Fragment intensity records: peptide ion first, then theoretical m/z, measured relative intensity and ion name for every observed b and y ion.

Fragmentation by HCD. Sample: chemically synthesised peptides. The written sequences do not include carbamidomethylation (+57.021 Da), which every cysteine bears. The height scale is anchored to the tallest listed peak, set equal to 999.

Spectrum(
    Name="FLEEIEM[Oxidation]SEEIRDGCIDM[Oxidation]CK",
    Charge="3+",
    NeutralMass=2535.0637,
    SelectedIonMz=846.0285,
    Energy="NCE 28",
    peakList={147.1128: (58, "y1"), 261.1598: (699, "b2"), 307.1435: (59, "y2"), 390.2024: (214, "b3"), 454.1789: (196, "y3"), 519.2449: (307, "b4"), 569.2058: (56, "y4"), 585.7386: (42, "y9^2"), 632.3290: (42, "b5"), 706.8020: (115, "y11^2"), 771.3233: (43, "y12^2"), 814.8393: (327, "y13^2"), 888.3570: (300, "y14^2"), 899.3420: (111, "y7"), 952.8783: (881, "y15^2"), 1009.4203: (493, "y16^2"), 1041.9534: (291, "b17^2"), 1073.9417: (519, "y17^2"), 1138.4629: (999, "y18^2"), 1195.0050: (58, "y19^2")}
)

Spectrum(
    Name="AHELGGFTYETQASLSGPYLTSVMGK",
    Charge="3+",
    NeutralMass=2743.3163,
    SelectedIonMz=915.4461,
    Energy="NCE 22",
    peakList={147.1128: (29, "y1"), 204.1343: (231, "y2"), 335.1747: (218, "y3"), 338.1459: (68, "b3"), 451.2299: (51, "b4"), 498.2652: (257, "y9^2"), 521.2752: (144, "y5"), 526.7759: (51, "y10^2"), 553.2511: (86, "b10^2"), 570.2919: (83, "y11^2"), 603.7749: (64, "b11^2"), 622.3229: (171, "y6"), 667.8042: (169, "b12^2"), 670.3500: (68, "y13^2"), 703.3228: (405, "b13^2"), 705.8685: (65, "y14^2"), 712.3413: (76, "b7"), 735.4069: (59, "y7"), 746.8388: (246, "b14^2"), 803.3808: (194, "b15^2"), 813.3890: (77, "b8"), 820.4216: (69, "y16^2"), 846.8969: (344, "b16^2"), 875.4076: (127, "b17^2"), 898.4703: (224, "y8"), 976.4523: (89, "b9"), 995.5230: (498, "y9"), 1052.5444: (942, "y10"), 1105.4949: (118, "b10"), 1139.5765: (999, "y11"), 1147.5541: (100, "y22^2"), 1252.6606: (272, "y12"), 1334.6012: (71, "b12"), 1339.6926: (277, "y13"), 1405.6383: (62, "b13"), 1410.7297: (97, "y14")}
)

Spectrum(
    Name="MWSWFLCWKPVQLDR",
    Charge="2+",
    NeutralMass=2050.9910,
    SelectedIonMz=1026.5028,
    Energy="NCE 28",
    peakList={175.1190: (218, "y1"), 318.1271: (157, "b2"), 403.2299: (76, "y3"), 405.1591: (175, "b3"), 531.2885: (73, "y4"), 591.2384: (35, "b4"), 630.3569: (30, "y5"), 657.8530: (55, "y10^2"), 727.4097: (999, "y6"), 731.3872: (114, "y11^2"), 738.3068: (48, "b5"), 824.4269: (196, "y12^2"), 851.3909: (75, "b6"), 855.5047: (325, "y7"), 867.9429: (387, "y13^2"), 960.9825: (103, "y14^2"), 1011.4216: (84, "b7"), 1041.5840: (307, "y8"), 1197.5009: (44, "b8"), 1201.6146: (430, "y9"), 1314.6987: (314, "y10"), 1325.5958: (33, "b9"), 1461.7671: (198, "y11"), 1647.8464: (58, "y12"), 1649.7755: (31, "b12"), 1734.8784: (91, "y13"), 1877.8866: (58, "b14")}
)

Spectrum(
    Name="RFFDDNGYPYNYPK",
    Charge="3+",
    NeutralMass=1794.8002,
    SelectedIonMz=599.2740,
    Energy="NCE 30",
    peakList={147.1128: (128, "y1"), 244.1656: (120, "y2"), 304.1768: (33, "b2"), 391.1976: (261, "y6^2"), 407.2289: (65, "y3"), 426.6854: (89, "b7^2"), 451.2452: (73, "b3"), 472.7292: (29, "y7^2"), 521.2719: (78, "y4"), 566.2722: (126, "b4"), 681.2991: (209, "b5"), 684.3351: (122, "y5"), 781.3879: (999, "y6"), 795.3420: (74, "b6"), 852.3635: (839, "b7"), 1015.4268: (80, "b8")}
)

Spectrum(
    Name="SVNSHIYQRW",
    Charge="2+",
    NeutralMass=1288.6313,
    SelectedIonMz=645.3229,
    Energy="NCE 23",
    peakList={187.1077: (95, "b2"), 205.0972: (24, "y1"), 301.1506: (77, "b3"), 361.1983: (122, "y2"), 388.1827: (62, "b4"), 451.7352: (105, "y6^2"), 489.2568: (116, "y3"), 495.2512: (126, "y7^2"), 525.2416: (244, "b5"), 543.2780: (460, "b9^2"), 552.2727: (999, "y8^2"), 601.8069: (43, "y9^2"), 638.3256: (360, "b6"), 652.3202: (610, "y4"), 765.4042: (328, "y5"), 801.3890: (81, "b7"), 902.4631: (165, "y6"), 929.4476: (67, "b8"), 989.4952: (143, "y7"), 1103.5381: (168, "y8")}
)

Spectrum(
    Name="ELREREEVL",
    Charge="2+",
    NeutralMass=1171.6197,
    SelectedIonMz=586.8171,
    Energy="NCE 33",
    peakList={132.1019: (140, "y1"), 231.1703: (71, "y2"), 243.1339: (19, "b2"), 342.6930: (77, "b5^2"), 399.2350: (45, "b3"), 407.2143: (126, "b6^2"), 465.7538: (168, "y7^2"), 471.7356: (466, "b7^2"), 521.2698: (306, "b8^2"), 522.2958: (999, "y8^2"), 528.2776: (46, "b4"), 645.3566: (96, "y5"), 684.3787: (13, "b5"), 774.3992: (103, "y6")}
)

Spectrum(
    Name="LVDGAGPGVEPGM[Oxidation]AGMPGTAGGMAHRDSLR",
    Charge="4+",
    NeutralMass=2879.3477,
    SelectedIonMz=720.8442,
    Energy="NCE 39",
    peakList={175.1190: (194, "y1"), 213.1598: (53, "b2"), 288.2030: (22, "y2"), 328.1867: (19, "b3"), 367.1857: (14, "y10^3"), 375.2350: (245, "y3"), 385.2082: (17, "b4"), 427.7332: (8, "y7^2"), 456.2453: (22, "b5"), 475.9054: (40, "y14^3"), 490.2620: (50, "y4"), 493.2534: (11, "y8^2"), 513.2667: (33, "b6"), 521.7642: (21, "y9^2"), 550.2749: (89, "y10^2"), 585.7935: (67, "y11^2"), 636.3173: (84, "y12^2"), 662.6416: (11, "y20^3"), 664.8281: (205, "y13^2"), 667.3409: (43, "b8"), 713.3544: (999, "y14^2"), 766.4094: (72, "b9"), 778.8746: (57, "y15^2"), 807.3854: (213, "y16^2"), 842.9039: (155, "y17^2"), 895.4520: (76, "b10"), 916.4216: (14, "y18^2"), 944.9324: (24, "y19^2"), 993.4587: (38, "y20^2"), 1049.5262: (35, "b12"), 1099.5425: (10, "y10")}
)

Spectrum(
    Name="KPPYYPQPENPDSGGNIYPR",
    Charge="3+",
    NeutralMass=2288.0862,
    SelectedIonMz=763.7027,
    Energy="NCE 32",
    peakList={175.1190: (145, "y1"), 226.1550: (100, "b2"), 272.1717: (381, "y2"), 373.6972: (41, "b6^2"), 435.2350: (314, "y3"), 437.7265: (72, "b7^2"), 486.2711: (133, "b4"), 538.2620: (579, "y10^2"), 548.3191: (106, "y4"), 550.7742: (36, "b9^2"), 595.2834: (83, "y11^2"), 649.3344: (570, "b5"), 662.3621: (134, "y5"), 708.3311: (125, "y13^2"), 719.3835: (206, "y6"), 776.4050: (401, "y7"), 820.8868: (52, "y15^2"), 863.4370: (834, "y8"), 874.4457: (937, "b7"), 902.4185: (55, "y16^2"), 978.4639: (363, "y9"), 1075.5167: (999, "y10"), 1100.5411: (218, "b9"), 1189.5596: (309, "y11"), 1214.5841: (322, "b10"), 1415.6550: (111, "y13")}
)

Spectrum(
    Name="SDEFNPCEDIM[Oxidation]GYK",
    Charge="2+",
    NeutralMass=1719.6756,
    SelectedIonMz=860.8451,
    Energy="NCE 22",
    peakList={147.1128: (44, "y1"), 203.0663: (54, "b2"), 310.1761: (14, "y2"), 332.1089: (184, "b3"), 367.1976: (52, "y3"), 479.1772: (130, "b4"), 514.2330: (48, "y4"), 564.7386: (173, "y9^2"), 593.2202: (300, "b5"), 621.7601: (100, "y10^2"), 627.3171: (31, "y5"), 690.2729: (24, "b6"), 695.2943: (44, "y11^2"), 742.3440: (60, "y6"), 759.8156: (34, "y12^2"), 871.3866: (40, "y7"), 979.3462: (15, "b8"), 1031.4172: (54, "y8"), 1094.3732: (13, "b9"), 1128.4700: (999, "y9"), 1242.5129: (214, "y10"), 1354.4926: (16, "b11"), 1389.5813: (51, "y11"), 1574.5774: (24, "b13")}
)

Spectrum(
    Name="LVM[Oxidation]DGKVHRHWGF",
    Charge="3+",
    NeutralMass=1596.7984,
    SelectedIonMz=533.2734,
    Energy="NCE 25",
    peakList={166.0863: (61, "y1"), 213.1598: (170, "b2"), 330.6729: (9, "b6^2"), 360.1952: (23, "b3"), 420.2066: (15, "y6^2"), 533.7883: (320, "y8^2"), 562.2991: (87, "y9^2"), 595.3166: (27, "b10^2"), 619.8125: (162, "y10^2"), 688.3562: (18, "b11^2"), 693.3302: (999, "y11^2"), 742.8644: (211, "y12^2"), 839.4059: (22, "y6")}
)

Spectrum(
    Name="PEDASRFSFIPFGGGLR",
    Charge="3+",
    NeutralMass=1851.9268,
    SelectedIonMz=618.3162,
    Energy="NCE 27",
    peakList={175.1190: (17, "y1"), 227.1026: (94, "b2"), 342.1296: (42, "b3"), 352.1979: (750, "y7^2"), 402.1878: (16, "b7^2"), 402.2459: (21, "y4"), 408.7400: (35, "y8^2"), 413.1667: (12, "b4"), 445.7038: (67, "b8^2"), 459.2674: (192, "y5"), 519.2380: (427, "b9^2"), 575.7800: (259, "b10^2"), 606.3358: (175, "y6"), 624.3064: (55, "b11^2"), 656.2998: (10, "b6"), 677.3749: (9, "y12^2"), 703.3886: (999, "y7"), 720.8909: (19, "y13^2"), 756.4095: (50, "y14^2"), 813.9230: (289, "y15^2"), 816.4727: (22, "y8"), 878.4443: (155, "y16^2"), 890.4003: (36, "b8"), 963.5411: (9, "y9"), 1037.4686: (283, "b9"), 1150.5527: (256, "b10")}
)

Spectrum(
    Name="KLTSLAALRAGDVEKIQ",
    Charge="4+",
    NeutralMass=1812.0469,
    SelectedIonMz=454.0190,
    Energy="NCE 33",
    peakList={147.0764: (754, "y1"), 242.1863: (139, "b2"), 260.1605: (448, "y2"), 308.6869: (36, "y5^2"), 339.1892: (46, "y9^3"), 343.2340: (101, "b3"), 388.2554: (213, "y3"), 430.2660: (550, "b4"), 508.2802: (104, "y9^2"), 517.2980: (307, "y4"), 543.3501: (597, "b5"), 564.8222: (483, "y10^2"), 599.3511: (349, "b12^2"), 600.3408: (999, "y11^2"), 614.3872: (162, "b6"), 616.3665: (123, "y5"), 635.8593: (550, "y12^2"), 685.4243: (26, "b7"), 859.4520: (26, "y8")}
)

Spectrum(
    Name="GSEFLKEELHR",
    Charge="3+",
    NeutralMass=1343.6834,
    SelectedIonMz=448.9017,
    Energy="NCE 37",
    peakList={145.0608: (227, "b2"), 156.5926: (83, "y2^2"), 175.1190: (657, "y1"), 213.1346: (47, "y3^2"), 274.1034: (52, "b3"), 277.6559: (5, "y4^2"), 312.1779: (423, "y2"), 342.1772: (15, "y5^2"), 406.2247: (462, "y6^2"), 421.1718: (16, "b4"), 425.2619: (405, "y3"), 462.7667: (166, "y7^2"), 534.2559: (7, "b5"), 536.3009: (179, "y8^2"), 554.3045: (500, "y4"), 600.8222: (19, "y9^2"), 644.3383: (29, "y10^2"), 683.3471: (999, "y5"), 791.3934: (7, "b7"), 811.4421: (553, "y6"), 920.4360: (4, "b8"), 924.5261: (131, "y7"), 1071.5946: (7, "y8")}
)